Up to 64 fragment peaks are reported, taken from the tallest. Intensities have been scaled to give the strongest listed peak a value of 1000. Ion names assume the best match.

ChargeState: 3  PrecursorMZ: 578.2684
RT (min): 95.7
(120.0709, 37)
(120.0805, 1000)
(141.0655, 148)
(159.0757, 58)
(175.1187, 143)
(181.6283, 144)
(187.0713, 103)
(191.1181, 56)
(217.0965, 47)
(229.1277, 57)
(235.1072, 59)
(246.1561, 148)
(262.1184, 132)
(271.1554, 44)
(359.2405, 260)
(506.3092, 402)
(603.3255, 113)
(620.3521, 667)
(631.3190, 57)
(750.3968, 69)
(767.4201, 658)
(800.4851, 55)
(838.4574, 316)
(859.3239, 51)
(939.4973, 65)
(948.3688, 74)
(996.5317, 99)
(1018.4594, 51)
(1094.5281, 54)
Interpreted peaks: immonium F (120.0805), a2 (159.0757), y1 (175.1187), b2 (187.0713), y2-NH3 (229.1277), y2 (246.1561), FN internal (262.1184), y3 (359.2405), y4 (506.3092), y5-NH3 (603.3255), y5 (620.3521), y6-NH3 (750.3968), y6 (767.4201), y7 (838.4574), y8 (939.4973), b11-H2O (948.3688), y9 (996.5317), y10-NH3 (1094.5281)
Suggested sequence: ADFGGSSDGTAFNFLAR (99%)
Modified residues: none
Mass error: -1.1 ppm
Explained intensity: 86%
Backbone bonds with an ion: 10 of 16
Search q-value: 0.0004
Order not fixed by the main ion series: A1-D2, F3-D8

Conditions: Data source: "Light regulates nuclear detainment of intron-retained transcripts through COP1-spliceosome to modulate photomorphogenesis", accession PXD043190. Species of origin: Arabidopsis thaliana. The sample: genotype: DCS3 overexpression (HA tag); treatment: immunoprecipitation bait DCS3 (HA tag). Digestion of the proteins employed trypsin. Instrument: Orbitrap Fusion, HCD.